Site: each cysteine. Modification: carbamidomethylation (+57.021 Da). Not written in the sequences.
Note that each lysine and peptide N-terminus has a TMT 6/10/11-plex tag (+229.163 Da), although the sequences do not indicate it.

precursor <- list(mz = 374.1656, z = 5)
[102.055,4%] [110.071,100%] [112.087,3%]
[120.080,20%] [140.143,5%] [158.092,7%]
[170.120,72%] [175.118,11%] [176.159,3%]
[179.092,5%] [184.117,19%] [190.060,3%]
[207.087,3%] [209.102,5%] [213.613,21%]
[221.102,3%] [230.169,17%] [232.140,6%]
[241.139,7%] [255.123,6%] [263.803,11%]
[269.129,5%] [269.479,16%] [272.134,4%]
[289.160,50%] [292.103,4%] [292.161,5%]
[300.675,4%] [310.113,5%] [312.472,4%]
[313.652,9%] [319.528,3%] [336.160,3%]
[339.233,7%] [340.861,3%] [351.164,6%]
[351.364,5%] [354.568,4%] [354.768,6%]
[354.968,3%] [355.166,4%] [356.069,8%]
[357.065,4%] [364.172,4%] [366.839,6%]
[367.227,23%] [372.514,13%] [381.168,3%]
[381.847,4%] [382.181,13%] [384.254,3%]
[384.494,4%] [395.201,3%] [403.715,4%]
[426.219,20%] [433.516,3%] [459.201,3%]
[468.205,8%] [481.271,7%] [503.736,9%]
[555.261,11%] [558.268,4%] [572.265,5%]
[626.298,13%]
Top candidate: HNFS(+79.97)HGDHAEHGGR
Estimated confidence: 99%
PTMs: phosphorylation on S4 | Elemental formula: C72[13C]4H109N27[15N]O26P | Calculated mass: 1865.7910 Da | Precursor error: +0.3 ppm | Explained intensity: 67% | Bond coverage: 10 of 13 | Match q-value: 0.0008 | Organism: Clostridium acetobutylicum | Neutral mass: 1865.792 Da | Residues the ladder does not order: F3-H5, G6-D7
Ions assigned: imm. E (102.055) | imm. H (110.071) | imm. R-NH3 (112.087) | imm. F (120.080) | y1-NH3+ (158.092) | y1+ (175.118) | b1++ (184.117) | internal HA (209.102) | y4++ (213.613) | cleaved tag (230.169) | y2+ (232.140) | b2++ (241.139) | y7+++ (255.123) | y5-H2O++ (269.129) | y3-NH3+ (272.134) | y3+ (289.160) | internal HGD (310.113) | y9+++ (312.472) | y6++ (313.652) | a1+ (339.233) | p-H3PO4^5 (354.568) | p-H3PO4^5 isotope (354.768) | p-H3PO4^5 2nd isotope (354.968) | p-H3PO4^5 3rd isotope (355.166) | b1+ (367.227) | y7++ (382.181) | y4+ (426.219) | y9-H2O++ (459.201) | y9++ (468.205) | b2+ (481.271) | b7-H3PO4++ (503.736) | y5+ (555.261) | b8-H3PO4++ (572.265) | y6+ (626.298)

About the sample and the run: Material from Clostridium acetobutylicum was analysed. The digestion used trypsin. For these measurements the instrument was Q Exactive and fragmentation was done by HCD.